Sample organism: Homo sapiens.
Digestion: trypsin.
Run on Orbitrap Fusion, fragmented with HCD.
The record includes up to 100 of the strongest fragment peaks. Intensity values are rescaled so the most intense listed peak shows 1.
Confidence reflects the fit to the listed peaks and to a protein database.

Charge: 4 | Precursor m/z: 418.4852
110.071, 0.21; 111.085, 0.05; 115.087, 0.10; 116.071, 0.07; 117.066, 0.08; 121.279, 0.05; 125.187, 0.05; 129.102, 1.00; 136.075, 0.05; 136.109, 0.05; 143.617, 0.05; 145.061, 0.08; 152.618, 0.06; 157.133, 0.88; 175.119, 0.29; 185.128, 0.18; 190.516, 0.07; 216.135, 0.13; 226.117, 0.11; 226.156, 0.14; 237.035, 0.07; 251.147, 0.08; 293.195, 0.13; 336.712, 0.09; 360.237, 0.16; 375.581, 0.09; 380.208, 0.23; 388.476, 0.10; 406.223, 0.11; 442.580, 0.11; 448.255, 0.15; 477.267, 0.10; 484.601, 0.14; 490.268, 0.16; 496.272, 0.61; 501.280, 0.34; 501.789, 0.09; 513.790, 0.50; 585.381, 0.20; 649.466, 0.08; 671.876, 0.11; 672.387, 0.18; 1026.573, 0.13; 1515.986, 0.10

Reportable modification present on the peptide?
No, there is none to report.

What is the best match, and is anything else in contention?
AIGSTSKPQESPKGKR [99%]

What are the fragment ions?
int(GS-CO) = 117.07 | int(GS) = 145.06 | a2 = 157.13 | y1 = 175.12 | b2 = 185.13 | int(SK) = 216.14 | int(PQ) = 226.12 | int(KP) = 226.16 | y5++ = 293.20 | y6++ = 336.71 | y3 = 360.24 | y12+++ = 448.26 | y13+++ = 477.27 | y14+++ = 496.27 | y9++ = 513.79 | y5 = 585.38 | y12++ = 671.88 | y9 = 1026.57